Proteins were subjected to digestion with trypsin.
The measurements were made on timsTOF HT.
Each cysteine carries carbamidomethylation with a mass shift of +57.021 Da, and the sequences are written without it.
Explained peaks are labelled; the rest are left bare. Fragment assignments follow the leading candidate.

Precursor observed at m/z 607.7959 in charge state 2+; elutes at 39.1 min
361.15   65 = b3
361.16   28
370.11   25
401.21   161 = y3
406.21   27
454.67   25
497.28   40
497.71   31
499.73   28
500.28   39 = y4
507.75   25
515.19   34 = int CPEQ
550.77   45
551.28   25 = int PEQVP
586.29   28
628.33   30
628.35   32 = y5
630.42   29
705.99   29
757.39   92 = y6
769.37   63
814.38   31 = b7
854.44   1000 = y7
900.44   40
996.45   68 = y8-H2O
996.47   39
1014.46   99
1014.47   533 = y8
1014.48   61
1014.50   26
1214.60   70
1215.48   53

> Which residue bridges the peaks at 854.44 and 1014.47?
They sit 160.03 apart, and that matches cysteine (C) with carbamidomethylation (residue mass 160.03).

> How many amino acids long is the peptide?
10 residues long.

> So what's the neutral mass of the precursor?
That works out to 1213.577 Da: (m/z − 1.00728) × 2.

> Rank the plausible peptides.
SICPEQVPER (prob. 0.99)

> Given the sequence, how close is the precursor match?
The calculated m/z is 607.7953, so the error is +0.9 ppm.

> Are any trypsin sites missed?
Missed cleavages: none.